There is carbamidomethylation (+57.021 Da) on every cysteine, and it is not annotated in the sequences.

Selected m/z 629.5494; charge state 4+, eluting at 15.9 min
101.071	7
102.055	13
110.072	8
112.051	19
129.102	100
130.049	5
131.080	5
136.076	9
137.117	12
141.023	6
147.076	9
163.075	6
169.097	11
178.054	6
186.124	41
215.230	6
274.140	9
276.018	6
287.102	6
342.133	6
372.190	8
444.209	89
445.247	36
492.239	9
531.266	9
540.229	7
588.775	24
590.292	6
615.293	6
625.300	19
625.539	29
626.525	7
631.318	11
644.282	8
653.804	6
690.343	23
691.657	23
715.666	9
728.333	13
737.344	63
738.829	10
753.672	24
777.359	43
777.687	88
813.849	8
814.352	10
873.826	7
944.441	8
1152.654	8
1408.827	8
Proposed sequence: GKADAGKEGNNPAEN(deam)GDAKTDQAQK 90%
Mods: deamidation on N15 | Chemical formula: C100H163N33O43 | Intensity explained: 63% | Backbone bonds with an ion: 10 of 24 | Protein match: Non-histone chromosomal protein HMG-17 (HMGN2, P05204) | Residues: 58-82 | Taxon: Homo sapiens | Observed mass: 2514.168 Da
What each peak is: 690.343 y6, 445.247 y8++, 531.266 y10++, 588.775 y11++, 737.344 y14++, 691.657 y20+++, 753.672 y22+++, 777.359 y23+++, 615.293 y24++++, 186.124 b2, 372.190 b4, 813.849 b17++, 129.102 y1-H2O, 644.282 y12-H2O++, 728.333 y14-H2O++, 169.097 b2-NH3, 625.300 precursor-NH3++++, 101.071 imm. Q, 102.055 imm. E, 777.687 y23+++ isotope, 814.352 b17++ isotope

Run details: The sample was taken from Homo sapiens. Proteome characterization of organ-confined prostate tumors and adjacent non-malignant prostate tissue from formalin-fixed paraffin-embedded radical prostatectomy specimens. This part holds six samples, each fractionated into six strong anion exchange fractions and quantified against a super-SILAC spike-in standard. Protease used: trypsin. Precursors were fragmented using HCD.